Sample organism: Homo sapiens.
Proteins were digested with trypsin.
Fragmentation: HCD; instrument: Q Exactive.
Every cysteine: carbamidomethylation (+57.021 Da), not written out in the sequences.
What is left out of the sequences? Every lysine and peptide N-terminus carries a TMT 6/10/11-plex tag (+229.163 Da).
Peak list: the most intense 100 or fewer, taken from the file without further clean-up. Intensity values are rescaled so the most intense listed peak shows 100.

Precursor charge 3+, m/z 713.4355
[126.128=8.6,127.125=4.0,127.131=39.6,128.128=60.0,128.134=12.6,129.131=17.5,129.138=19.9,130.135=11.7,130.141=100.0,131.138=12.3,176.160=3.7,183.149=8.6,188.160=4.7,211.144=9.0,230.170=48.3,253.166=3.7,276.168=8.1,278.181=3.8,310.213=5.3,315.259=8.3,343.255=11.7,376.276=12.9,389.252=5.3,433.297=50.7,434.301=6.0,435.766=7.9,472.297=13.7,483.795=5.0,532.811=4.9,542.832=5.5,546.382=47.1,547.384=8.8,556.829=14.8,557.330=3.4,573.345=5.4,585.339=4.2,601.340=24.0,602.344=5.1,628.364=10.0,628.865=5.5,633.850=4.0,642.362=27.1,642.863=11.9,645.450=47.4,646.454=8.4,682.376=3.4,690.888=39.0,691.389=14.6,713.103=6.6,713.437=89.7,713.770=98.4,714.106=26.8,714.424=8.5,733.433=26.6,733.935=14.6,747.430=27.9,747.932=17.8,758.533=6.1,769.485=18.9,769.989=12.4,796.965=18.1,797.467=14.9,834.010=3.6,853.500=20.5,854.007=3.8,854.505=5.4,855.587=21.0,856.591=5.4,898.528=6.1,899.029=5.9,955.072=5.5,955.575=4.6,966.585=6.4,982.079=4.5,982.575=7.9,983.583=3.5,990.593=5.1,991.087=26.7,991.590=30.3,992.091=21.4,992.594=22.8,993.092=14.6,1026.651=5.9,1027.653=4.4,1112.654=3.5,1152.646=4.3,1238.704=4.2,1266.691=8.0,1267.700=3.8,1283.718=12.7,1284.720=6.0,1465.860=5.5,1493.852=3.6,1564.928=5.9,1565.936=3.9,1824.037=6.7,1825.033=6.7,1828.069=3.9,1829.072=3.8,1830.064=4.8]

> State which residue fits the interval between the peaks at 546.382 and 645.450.
The distance between the peaks is 99.068, which fits the residue mass of valine (V), 99.068.

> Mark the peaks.
376.276 is y_1+ | 433.297 is y_2+ | 546.382 is y_3+ | 645.450 is y_4+ | 758.533 is y_5+ | 855.587 is y_6+ | 1026.651 is y_8+ | 769.485 is y_12++ | 834.010 is y_13++ | 898.528 is y_14++ | 343.255 is b_1+ | 472.297 is b_2+ | 601.340 is b_3+ | 435.766 is b_5++ | 1112.654 is b_7+ | 556.829 is b_7++ | 585.339 is b_8++ | 1283.718 is b_9+ | 642.362 is b_9++ | 690.888 is b_10++ | 1493.852 is b_11+ | 747.430 is b_11++ | 796.965 is b_12++ | 853.500 is b_13++ | 966.585 is b_6-NH3+ | 483.795 is b_6-NH3++ | 1152.646 is b_8-NH3+ | 1266.691 is b_9-NH3+ | 633.850 is b_9-NH3++ | 682.376 is b_10-NH3++ | 315.259 is a_1+ | 573.345 is a_3+ | 1465.860 is a_11+ | 713.437 is prec+++ | 183.149 is int(PI-CO) | 211.144 is int(PI) | 310.213 is int(PIV) | 230.170 is cleaved tag | 126.128 is tag reporter | 127.125 is tag reporter | 127.131 is tag reporter | 128.128 is tag reporter | 128.134 is tag reporter | 129.131 is tag reporter | 129.138 is tag reporter | 130.135 is tag reporter | 130.141 is tag reporter | 131.138 is tag reporter | 434.301 is y_2+ isotope | 547.384 is y_3+ isotope | 557.330 is b_7++ isotope | 602.344 is b_3+ isotope | 642.863 is b_9++ isotope | 646.454 is y_4+ isotope | 691.389 is b_10++ isotope | 713.770 is prec+++ isotope | 714.106 is prec+++ 2nd isotope | 747.932 is b_11++ isotope | 769.989 is y_12++ isotope | 797.467 is b_12++ isotope | 854.007 is b_13++ isotope | 854.505 is b_13++ 2nd isotope | 856.591 is y_6+ isotope | 899.029 is y_14++ isotope | 1027.653 is y_8+ isotope | 1267.700 is b_9-NH3+ isotope | 1284.720 is b_9+ isotope

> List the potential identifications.
IEEIRLEGNPIVLGK
How sure: 0.99
Other candidates: none

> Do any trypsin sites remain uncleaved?
Yes; the enzyme missed 1, after R5.

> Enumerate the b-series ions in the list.
b1, b2, b3, b5, b7, b8, b9, b10, b11, b12 and b13.

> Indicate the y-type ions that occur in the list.
y1, y2, y3, y4, y5, y6, y8, y12, y13 and y14.

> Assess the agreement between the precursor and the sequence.
From the calculated m/z, 713.4365, an error of -1.4 ppm follows.